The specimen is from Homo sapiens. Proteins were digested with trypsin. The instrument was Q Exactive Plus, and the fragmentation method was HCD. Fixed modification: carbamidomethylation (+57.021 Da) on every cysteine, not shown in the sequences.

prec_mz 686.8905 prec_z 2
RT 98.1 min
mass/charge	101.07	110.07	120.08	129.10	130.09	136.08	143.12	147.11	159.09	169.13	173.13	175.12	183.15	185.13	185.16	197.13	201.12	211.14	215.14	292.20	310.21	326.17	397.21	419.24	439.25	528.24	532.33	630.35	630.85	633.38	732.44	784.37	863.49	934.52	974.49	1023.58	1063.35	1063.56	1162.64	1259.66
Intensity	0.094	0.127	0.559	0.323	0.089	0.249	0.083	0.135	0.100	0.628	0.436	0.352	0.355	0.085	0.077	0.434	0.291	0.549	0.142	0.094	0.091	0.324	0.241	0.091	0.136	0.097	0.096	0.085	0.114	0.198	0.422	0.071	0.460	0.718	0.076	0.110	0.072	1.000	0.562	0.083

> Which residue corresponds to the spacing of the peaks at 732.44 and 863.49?
Here the gap is 131.05, a match for methionine (M) with its residue mass of 131.04.

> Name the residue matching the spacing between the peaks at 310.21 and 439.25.
The observed gap, 129.04, agrees with the residue mass of glutamate (E), 129.04.

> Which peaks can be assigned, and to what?
y1 +R at 175.12, y3 +LM at 419.24, y4 +I at 532.33, y5 +T at 633.38, y6 +V at 732.44, y7 +M at 863.49, y8 +A at 934.52, y9 +E at 1063.56, y10 +V at 1162.64, y11 +P at 1259.66, y11++ at 630.35, b2 +LP at 211.14, b3 +V at 310.21, b4 +E at 439.25, b3-H2O at 292.20, a2 at 183.15, internal-PV-CO at 169.13, internal-VT-CO at 173.13, internal-PV at 197.13, internal-VT at 201.12, internal-TI at 215.14, internal-PVE at 326.17, internal-PVEA at 397.21, internal-PVEAM at 528.24, y11++ M+1 at 630.85

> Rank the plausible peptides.
#1 LPVEAMVTILMR	99%

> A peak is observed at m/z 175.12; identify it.
m/z 175.12 is due to y1, that is, the last residue (R), charge 1+.

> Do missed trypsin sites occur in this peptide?
Missed cleavages: none.

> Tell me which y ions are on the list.
y1, y3, y4, y5, y6, y7, y8, y9, y10 and y11.

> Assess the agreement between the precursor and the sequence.
The error is +3.4 ppm, given a calculated m/z of 686.8882.